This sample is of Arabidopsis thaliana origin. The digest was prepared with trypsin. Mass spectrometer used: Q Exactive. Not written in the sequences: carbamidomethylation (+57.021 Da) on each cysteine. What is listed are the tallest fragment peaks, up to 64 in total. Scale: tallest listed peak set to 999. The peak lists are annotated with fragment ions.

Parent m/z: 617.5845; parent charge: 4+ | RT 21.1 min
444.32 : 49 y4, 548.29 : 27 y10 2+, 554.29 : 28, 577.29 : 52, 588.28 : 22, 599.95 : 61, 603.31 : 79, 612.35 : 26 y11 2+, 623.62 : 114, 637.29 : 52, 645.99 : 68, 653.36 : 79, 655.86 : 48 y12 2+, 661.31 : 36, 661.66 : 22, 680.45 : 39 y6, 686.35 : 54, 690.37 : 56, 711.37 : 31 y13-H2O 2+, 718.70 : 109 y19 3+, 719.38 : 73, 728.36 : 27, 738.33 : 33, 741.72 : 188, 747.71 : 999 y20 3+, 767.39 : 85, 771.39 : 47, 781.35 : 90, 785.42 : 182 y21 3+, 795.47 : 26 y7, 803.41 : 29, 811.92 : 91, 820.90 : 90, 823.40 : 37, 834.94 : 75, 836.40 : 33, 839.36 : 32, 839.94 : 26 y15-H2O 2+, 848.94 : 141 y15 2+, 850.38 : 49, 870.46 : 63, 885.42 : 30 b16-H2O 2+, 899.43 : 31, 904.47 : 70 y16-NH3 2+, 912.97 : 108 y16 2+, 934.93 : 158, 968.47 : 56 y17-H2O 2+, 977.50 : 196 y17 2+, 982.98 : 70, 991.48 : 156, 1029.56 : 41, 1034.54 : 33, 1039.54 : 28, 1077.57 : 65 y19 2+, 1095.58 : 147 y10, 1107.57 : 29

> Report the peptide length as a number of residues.
A total of 22 residues.

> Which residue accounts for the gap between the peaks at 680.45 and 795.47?
The step is 115.02; aspartate (D) has residue mass 115.03 and matches it.

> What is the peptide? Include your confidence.
IISSIEQKEESKGNEDHVAIIK (99%)

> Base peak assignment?
The peak at m/z 747.71 belongs to y20 3+, i.e. the last 20 residues (SSIEQKEESKGNEDHVAIIK), charge 3+.

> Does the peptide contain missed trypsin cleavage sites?
The missed-cleavage count is 2, with no cut after K8 and K12.

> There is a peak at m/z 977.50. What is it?
m/z 977.50 = y17 2+; the last 17 residues (EQKEESKGNEDHVAIIK), charge 2+.